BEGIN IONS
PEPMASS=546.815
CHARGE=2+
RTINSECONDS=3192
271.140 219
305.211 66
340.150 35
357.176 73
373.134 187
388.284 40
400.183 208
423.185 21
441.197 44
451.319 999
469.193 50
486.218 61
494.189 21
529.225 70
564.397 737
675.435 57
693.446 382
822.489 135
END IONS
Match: NGVEEIK[TMTpro] [good, 95%]
Modified residues: a TMTpro tag on K7; Molecular formula: C41[13C]7H82N10[15N]2O16; Neutral mass: 1091.615 Da; Order taken from the database: N1-V3
Ion assignments: 271.140 b3; 400.183 b4; 451.319 y1; 529.225 b5; 675.435 y3-H2O; 693.446 y3; 822.489 y4

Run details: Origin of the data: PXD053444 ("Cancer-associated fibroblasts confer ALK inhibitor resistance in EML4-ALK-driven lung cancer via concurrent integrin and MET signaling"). Biological source: Homo sapiens. Sample details: run type: fraction series; extract: whole proteome (no phospho-enrichment); tmt channels: vehicle (DMSO) or ALK inhibitor (AL1), monoculture or coculture with fibroblasts, 4 replicates each; fraction: 03. Digest: trypsin. Spectra from Q Exactive.